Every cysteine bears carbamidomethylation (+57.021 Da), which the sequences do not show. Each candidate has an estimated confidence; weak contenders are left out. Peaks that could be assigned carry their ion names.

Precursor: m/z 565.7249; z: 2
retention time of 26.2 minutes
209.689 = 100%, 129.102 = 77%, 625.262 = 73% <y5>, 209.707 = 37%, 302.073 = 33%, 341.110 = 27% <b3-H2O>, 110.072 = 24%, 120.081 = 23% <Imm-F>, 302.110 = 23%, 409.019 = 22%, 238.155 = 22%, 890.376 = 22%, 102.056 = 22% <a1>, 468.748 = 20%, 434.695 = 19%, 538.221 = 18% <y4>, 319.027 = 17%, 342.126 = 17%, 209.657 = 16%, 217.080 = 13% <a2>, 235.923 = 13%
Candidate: EDNFSSM(ox)ER [90%]
Elemental formula: C44H67N13O20S | Error: +0.6 ppm | Share of listed intensity explained: 28% | Backbone bonds with an ion: 2 of 8 | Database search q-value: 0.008 | Neutral mass: 1129.435 Da

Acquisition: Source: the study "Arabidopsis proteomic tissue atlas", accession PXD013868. The sample was sourced from Arabidopsis thaliana. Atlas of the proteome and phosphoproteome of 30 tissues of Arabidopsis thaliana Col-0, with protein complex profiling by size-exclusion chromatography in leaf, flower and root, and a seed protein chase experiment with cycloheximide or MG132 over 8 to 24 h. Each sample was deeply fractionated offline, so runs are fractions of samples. The proteins underwent trypsin digestion. Fragmentation by HCD; spectra measured on Q Exactive HF.